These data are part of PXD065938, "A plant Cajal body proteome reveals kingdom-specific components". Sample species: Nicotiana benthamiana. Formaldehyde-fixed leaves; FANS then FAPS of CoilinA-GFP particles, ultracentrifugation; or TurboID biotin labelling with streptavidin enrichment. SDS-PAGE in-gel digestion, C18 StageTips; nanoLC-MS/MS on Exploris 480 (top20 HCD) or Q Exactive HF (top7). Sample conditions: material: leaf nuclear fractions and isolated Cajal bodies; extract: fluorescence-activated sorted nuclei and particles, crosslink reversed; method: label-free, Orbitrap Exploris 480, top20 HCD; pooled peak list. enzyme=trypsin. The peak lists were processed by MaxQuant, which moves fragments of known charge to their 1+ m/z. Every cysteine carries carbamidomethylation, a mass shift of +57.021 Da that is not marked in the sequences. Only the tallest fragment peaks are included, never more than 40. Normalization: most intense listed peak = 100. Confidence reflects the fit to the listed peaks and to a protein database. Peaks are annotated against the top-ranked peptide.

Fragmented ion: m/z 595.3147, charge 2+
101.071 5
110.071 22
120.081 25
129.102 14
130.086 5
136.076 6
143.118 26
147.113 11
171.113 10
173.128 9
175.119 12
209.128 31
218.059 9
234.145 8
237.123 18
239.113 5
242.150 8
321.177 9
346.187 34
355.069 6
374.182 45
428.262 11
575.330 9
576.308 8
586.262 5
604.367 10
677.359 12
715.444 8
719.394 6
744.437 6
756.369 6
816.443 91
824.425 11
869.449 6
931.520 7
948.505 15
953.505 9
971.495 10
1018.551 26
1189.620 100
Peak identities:
* 147.113 = y1 +K
* 234.145 = y2 +S
* 321.177 = y3 +S
* 604.367 = y6 +IGI
* 719.394 = y7 +D
* 816.443 = y8 +P
* 953.505 = y9 +H
* 756.369 = b7
* 129.102 = y1-18
* 130.086 = y1-17
* 110.071 = H immonium
Peptide call: HVHPDIGISSK - strong
Mods: none
Calculated mass: 1188.6251 Da
Precursor error: -8.6 ppm
Share of listed intensity explained: 28%
Backbone bonds with an ion: 8 of 10
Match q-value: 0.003
Protein: Histone H2B (HIS2B, P93354)
Position in protein: 69-79